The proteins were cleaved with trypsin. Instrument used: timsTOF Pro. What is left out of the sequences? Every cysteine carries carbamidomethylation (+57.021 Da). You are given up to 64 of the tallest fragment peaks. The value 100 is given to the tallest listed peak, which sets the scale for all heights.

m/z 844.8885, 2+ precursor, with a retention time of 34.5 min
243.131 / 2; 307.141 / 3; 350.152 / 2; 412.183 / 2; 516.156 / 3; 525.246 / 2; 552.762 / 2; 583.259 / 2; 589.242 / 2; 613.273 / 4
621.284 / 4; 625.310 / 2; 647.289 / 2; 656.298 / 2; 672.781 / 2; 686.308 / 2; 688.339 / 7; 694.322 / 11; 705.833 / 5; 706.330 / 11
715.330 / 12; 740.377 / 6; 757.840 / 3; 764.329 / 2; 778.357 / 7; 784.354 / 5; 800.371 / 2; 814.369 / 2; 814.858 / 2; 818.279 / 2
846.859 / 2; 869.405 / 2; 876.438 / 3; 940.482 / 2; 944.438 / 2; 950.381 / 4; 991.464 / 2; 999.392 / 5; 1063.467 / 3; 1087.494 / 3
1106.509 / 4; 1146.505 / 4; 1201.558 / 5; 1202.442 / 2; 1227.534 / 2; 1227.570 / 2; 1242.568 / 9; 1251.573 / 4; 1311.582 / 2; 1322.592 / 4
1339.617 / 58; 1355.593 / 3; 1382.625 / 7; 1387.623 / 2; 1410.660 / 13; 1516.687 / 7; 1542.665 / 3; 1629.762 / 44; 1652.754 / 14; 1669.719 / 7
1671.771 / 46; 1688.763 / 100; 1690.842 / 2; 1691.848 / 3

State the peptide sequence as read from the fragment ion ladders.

Since the precursor at m/z 844.8885 has charge 2+, its neutral mass is 1687.762 Da.

y series, C-terminal residue first, counted from water plus a proton (19.018):
y2 307.141: +288.123 = a gap (could be C(+57.02) + K, in either order)
y4 525.246: +218.105 = a gap (could be A + F, in either order)
y 876.438: +351.192 = a stretch of undetermined residues
y 991.464: +115.026 = D
y 1242.568: +251.104 = a gap (could be H + N, in either order)
y 1339.617: +97.049 = P
y 1410.660: +71.043 = A
Gap between the last y ion and the whole peptide (MH+): 278.11 = a gap (could be D + Y, or F + M, in either order)

Beginning at a proton (1.007), read the b ions from the N-terminus:
b 350.152: +349.145 = a gap (could be W + Y, in either order)
b 950.381: +600.229 = a stretch of undetermined residues
b 1063.467: +113.086 = L/I
b 1311.582: +248.115 = a gap (could be F + T, in either order)
b 1382.625: +71.043 = A
b 1542.665: +160.040 = C(+57.02)
From the end of the b ladder to the whole peptide (MH+, less water): 128.09 = K

Given the precursor mass, the b ion at 950.381 and the y ion at 876.438 break bonds that are 137.04 apart: H
Given the precursor mass, the b ion at 1063.467 and the y ion at 525.246 break bonds that are 101.06 apart: T
Given the precursor mass, the b ion at 1311.582 and the y ion at 525.246 break bonds that are 147.05 apart: F

Combined: [278.11]AP[251.104]DHLTFACK. These steps give only the mass of each gap. Each L may be isoleucine.

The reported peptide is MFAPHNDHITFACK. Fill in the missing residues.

MF accounts for the 278.11 gap (calc. 278.109).
HN accounts for the 251.104 gap (calc. 251.102).
Peptide mass: 1687.760 Da (calculated).

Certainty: 0.99
Assignments: 307.141 = y2 | 525.246 = y4 | 876.438 = y7 | 991.464 = y8 | 1242.568 = y10 | 1339.617 = y11 | 1410.660 = y12 | 705.833 = y12++ | 350.152 = b3 | 950.381 = b8 | 1063.467 = b9 | 1311.582 = b11 | 656.298 = b11++ | 1382.625 = b12 | 1542.665 = b13 | 1087.494 = y9-H2O | 613.273 = y10-NH3++ | 1322.592 = y11-NH3 | 1146.505 = b10-H2O | 647.289 = b11-H2O++ | 1688.763 = precursor